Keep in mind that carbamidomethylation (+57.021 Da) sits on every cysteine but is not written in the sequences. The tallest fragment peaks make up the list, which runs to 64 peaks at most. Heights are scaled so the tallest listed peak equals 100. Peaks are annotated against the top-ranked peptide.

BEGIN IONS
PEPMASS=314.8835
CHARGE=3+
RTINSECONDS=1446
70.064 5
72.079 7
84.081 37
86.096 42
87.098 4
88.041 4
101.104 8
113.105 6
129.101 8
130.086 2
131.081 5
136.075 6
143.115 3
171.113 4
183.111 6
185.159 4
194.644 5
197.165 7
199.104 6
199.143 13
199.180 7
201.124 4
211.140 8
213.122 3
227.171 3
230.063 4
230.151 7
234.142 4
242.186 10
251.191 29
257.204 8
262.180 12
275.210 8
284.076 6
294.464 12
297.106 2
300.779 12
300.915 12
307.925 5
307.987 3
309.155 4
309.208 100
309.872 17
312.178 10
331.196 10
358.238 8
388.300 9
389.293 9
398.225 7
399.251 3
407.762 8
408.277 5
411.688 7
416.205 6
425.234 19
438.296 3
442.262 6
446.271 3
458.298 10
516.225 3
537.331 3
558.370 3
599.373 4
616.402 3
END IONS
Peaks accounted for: y2 +KK at 275.21 | y4^2 +IL at 251.19 | y5 +D at 616.40 | y6^2 +V at 358.24 | b4 at 442.26 | y1-H2O at 129.10 | y1-NH3 at 130.09 | y5-NH3 at 599.37 | b4-NH3 at 425.23 | b4-NH3^2 at 213.12 | precursor-NH3^3 at 309.21 | int VV at 199.14 | int LK at 242.19 | immonium V at 72.08 | immonium K-NH3 at 84.08 | immonium L/I at 86.10 | immonium D at 88.04 | immonium L/I M+1 at 87.10
First choice: KVVDILKK [0.90]
Mods: none | Monoisotopic mass: 941.6274 Da | Cleavages seen: 4 of 7 | From protein: Monothiol glutaredoxin-S17 (L484_014530, W9S710) | Observed mass: 941.629 Da

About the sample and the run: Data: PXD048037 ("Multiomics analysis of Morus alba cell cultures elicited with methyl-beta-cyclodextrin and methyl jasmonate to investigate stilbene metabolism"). Sampled organism(s): Morus alba. The sample: material: suspension culture cells; extract: total protein, phenol extraction, tryptic digest; treatment: control (unelicited); time: 72 h. The protease here was trypsin. The fragmentation method was CID, and the measurements were made on 6550 iFunnel Q-TOF LC/MS.